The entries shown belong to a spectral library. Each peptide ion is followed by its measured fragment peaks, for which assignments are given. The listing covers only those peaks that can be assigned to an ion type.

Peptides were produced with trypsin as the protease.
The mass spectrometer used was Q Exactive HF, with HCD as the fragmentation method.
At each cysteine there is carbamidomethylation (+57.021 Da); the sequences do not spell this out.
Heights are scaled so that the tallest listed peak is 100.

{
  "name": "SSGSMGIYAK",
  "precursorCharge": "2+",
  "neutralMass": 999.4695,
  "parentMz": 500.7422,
  "ms2": [[104.053,14,"M immonium"],[117.066,8,"internal SG-CO"],[129.103,20,"y1-H2O"],[130.087,17,"y1-NH3"],[136.076,33,"Y immonium"],[145.061,15,"internal SG"],[147.077,100,"a2"],[147.113,26,"y1"],[157.061,27,"b2-H2O"],[175.072,57,"b2"],[189.069,4,"internal MG"],[191.085,4,"internal SM-CO"],[200.139,3,"y2-H2O"],[201.124,3,"y2-NH3"],[214.083,28,"b3-H2O"],[218.150,26,"y2"],[219.080,3,"internal SM"],[232.093,12,"b3"],[258.090,3,"internal GSM-H2O"],[276.102,5,"internal GSM"],[301.114,7,"b4-H2O"],[302.152,7,"internal MGI"],[319.124,5,"b4"],[333.123,8,"internal GSMG"],[334.177,11,"internal GIY"],[376.196,4,"y7-H2O²⁺"],[381.213,45,"y3"],[404.704,6,"y8-H2O²⁺"],[405.209,6,"y8-H2O²⁺ M+1"],[494.299,8,"y4"],[551.319,36,"y5"],[682.360,20,"y6"],[769.393,17,"y7"],[808.397,5,"y8-H2O"],[826.412,52,"y8"],[913.449,8,"y9"]]
}
How sure: 99%